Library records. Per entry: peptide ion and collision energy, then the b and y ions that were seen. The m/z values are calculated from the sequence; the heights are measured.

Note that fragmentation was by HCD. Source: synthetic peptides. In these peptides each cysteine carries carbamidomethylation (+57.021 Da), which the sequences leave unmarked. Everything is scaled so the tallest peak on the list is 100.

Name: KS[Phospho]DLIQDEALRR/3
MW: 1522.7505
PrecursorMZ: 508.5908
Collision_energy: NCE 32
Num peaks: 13
175.119 45 y1
258.174 20 y4^2+
322.696 100 y5^2+
380.209 6 y6^2+
444.238 26 y7^2+
500.780 31 y8^2+
515.341 8 y4
557.322 88 y9^2+
614.836 82 y10^2+
644.384 14 y5
698.335 11 y11^2+
759.411 11 y6
887.469 6 y7

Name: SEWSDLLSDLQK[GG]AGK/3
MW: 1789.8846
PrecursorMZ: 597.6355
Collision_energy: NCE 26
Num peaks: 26
147.113 3 y1
204.134 7 y2
217.082 35 b2
275.171 7 y3
379.730 3 y6^2+
403.161 3 b3
437.243 2 y7^2+
480.759 3 y8^2+
490.193 2 b4
517.309 8 y4
537.301 4 y9^2+
593.843 4 y10^2+
605.220 2 b5
645.368 11 y5
651.357 9 y11^2+
694.873 30 y12^2+
718.304 6 b6
758.452 7 y6
787.912 100 y13^2+
831.388 3 b7
852.434 2 y14^2+
873.479 8 y7
960.511 26 y8
1033.447 2 b9
1073.595 7 y9
1301.706 2 y11

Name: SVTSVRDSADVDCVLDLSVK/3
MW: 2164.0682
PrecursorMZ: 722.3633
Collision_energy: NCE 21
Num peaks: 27
147.113 18 y1
187.108 41 b2
333.213 18 y3
375.187 6 b4
446.297 6 y4
467.257 18 y8^2+
509.744 24 b10^2+
524.771 24 y9^2+
559.278 18 b11^2+
561.324 35 y5
574.305 6 y10^2+
616.791 29 b12^2+
674.408 76 y6
696.807 24 b13^2+
746.341 18 b14^2+
773.477 35 y7
846.417 6 y15^2+
860.396 6 b16^2+
903.453 12 b9
916.938 6 b17^2+
933.507 29 y8
939.467 24 y17^2+
989.991 100 y18^2+
1018.480 35 b10
1048.534 41 y9
1117.548 18 b11
1232.575 12 b12

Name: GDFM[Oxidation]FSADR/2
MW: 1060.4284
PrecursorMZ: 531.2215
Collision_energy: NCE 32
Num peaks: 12
173.056 4 b2
175.119 16 y1
290.146 4 y2
320.124 24 b3
361.183 12 y3
371.663 7 y6^2+
445.197 9 y7^2+
448.215 45 y4
467.159 6 b4
595.283 100 y5
742.319 25 y6
889.387 3 y7

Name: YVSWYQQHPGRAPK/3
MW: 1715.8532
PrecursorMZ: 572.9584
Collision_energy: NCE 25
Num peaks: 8
263.139 12 b2
350.171 2 b3
509.781 2 y9^2+
591.312 10 y10^2+
625.378 4 y6
684.352 8 y11^2+
727.868 100 y12^2+
777.402 7 y13^2+

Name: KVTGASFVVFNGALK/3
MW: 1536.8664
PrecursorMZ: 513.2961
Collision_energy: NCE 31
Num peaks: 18
147.113 13 y1
228.171 1 b2
260.197 12 y2
325.187 2 y6^2+
331.234 5 y3
346.192 1 b7^2+
374.721 7 y7^2+
388.255 15 y4
395.727 1 b8^2+
457.277 8 b5
502.298 30 y5
544.309 27 b6
649.367 100 y6
691.377 96 b7
748.435 95 y7
790.446 47 b8
847.504 17 y8
889.514 9 b9